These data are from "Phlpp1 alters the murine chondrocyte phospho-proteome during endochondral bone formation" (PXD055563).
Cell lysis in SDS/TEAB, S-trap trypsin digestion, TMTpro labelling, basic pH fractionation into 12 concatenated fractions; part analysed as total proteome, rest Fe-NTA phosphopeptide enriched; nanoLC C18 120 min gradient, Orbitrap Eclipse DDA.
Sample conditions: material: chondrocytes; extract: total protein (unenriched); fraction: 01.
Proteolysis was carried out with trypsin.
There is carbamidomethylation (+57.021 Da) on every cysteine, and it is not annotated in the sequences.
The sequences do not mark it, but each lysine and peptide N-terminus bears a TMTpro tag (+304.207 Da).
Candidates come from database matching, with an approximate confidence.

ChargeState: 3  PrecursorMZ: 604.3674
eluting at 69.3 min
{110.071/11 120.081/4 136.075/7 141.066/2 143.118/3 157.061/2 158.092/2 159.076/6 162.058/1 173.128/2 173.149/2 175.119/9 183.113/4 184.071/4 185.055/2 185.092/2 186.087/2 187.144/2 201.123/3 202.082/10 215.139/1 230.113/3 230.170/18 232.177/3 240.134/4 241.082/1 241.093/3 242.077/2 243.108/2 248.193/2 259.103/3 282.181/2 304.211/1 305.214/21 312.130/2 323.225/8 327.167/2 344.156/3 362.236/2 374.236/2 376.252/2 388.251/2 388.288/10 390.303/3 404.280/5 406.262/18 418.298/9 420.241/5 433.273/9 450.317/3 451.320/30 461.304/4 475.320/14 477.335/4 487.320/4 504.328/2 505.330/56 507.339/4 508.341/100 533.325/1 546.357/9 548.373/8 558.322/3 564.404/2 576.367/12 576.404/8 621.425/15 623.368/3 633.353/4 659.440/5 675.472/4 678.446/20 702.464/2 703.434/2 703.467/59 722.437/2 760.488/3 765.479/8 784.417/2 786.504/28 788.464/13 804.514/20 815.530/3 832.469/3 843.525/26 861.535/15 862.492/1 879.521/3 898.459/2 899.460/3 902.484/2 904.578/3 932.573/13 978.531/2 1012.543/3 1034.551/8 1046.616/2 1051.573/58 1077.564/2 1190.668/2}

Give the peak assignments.
451.32 = y1 +K | 508.34 = y2 +G | 621.43 = y3 +I | 678.45 = y4 +G | 765.48 = y5 +S | 879.52 = y6 +N | 406.26 = b1 +T | 505.33 = b2 +V | 703.47 = b4 +VV | 804.51 = b5 +T | 861.54 = b6 +G | 932.57 = b7 +A | 1046.62 = b8 +N | 1190.67 = b10 +SG | 374.24 = y5-H2O++ | 862.49 = y6-NH3 | 487.32 = b2-H2O | 786.50 = b5-H2O | 843.53 = b6-H2O | 477.34 = a2 | 576.40 = a3 | 675.47 = a4 | 904.58 = a7 | 141.07 = int TG-H2O | 158.09 = int AN-CO | 159.08 = int TG | 173.13 = int VT-CO | 183.11 = int VT-H2O | 184.07 = int NS-H2O | 186.09 = int AN | 201.12 = int VT | 202.08 = int NS | 230.11 = int TGA | 241.09 = int NSG-H2O | 243.11 = int GAN | 259.10 = int NSG | 344.16 = int TGAN | 305.21 = whole tag

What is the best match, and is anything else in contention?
{"TVVVTGANSGIGK": "very strong"}

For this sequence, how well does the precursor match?
The computed m/z is 604.3676; the error is therefore -0.3 ppm.

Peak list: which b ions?
b1, b2, b4, b5, b6, b7, b8 and b10.